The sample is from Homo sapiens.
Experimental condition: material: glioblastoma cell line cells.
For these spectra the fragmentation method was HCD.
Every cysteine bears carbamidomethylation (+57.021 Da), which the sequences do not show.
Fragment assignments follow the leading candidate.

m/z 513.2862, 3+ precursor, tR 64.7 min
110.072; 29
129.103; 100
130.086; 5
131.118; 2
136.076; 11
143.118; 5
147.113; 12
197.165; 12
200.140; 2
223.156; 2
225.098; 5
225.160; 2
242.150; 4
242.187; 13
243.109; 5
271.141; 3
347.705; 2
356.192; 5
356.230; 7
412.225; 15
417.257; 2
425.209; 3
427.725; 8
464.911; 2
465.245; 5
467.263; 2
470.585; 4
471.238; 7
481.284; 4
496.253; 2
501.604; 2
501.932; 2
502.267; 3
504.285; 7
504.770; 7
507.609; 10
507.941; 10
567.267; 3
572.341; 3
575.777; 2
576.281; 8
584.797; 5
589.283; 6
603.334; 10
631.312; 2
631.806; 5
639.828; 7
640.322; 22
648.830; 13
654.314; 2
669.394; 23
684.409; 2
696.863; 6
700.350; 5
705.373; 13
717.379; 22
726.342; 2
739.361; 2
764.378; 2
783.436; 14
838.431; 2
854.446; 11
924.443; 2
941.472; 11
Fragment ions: 147.11 (y1) | 417.26 (y3) | 603.33 (y4) | 717.38 (y5) | 854.45 (y6) | 427.73 (y6²⁺) | 941.47 (y7) | 471.24 (y7²⁺) | 584.80 (y9²⁺) | 648.83 (y10²⁺) | 705.37 (y11²⁺) | 470.59 (y11³⁺) | 242.19 (b2) | 684.41 (b6) | 129.10 (y1-H2O) | 130.09 (y1-NH3) | 700.35 (y5-NH3) | 924.44 (y7-NH3) | 639.83 (y10-H2O²⁺) | 640.32 (y10-NH3²⁺) | 696.86 (y11-NH3²⁺) | 225.16 (b2-NH3) | 467.26 (b4-NH3) | 507.61 (precursor-NH3³⁺) | 225.10 (internal-SH) | 242.15 (internal-IQ) | 243.11 (internal-QN) | 356.19 (internal-IQN) | 110.07 (H immonium) | 507.94 (precursor-NH3³⁺+i)
Call: KIQNISHNWNRK, probability 0.99
PTMs: none
Elemental formula: C67H108N24O18
Precursor error: +6.1 ppm
Species: Homo sapiens
Precursor neutral mass: 1536.837 Da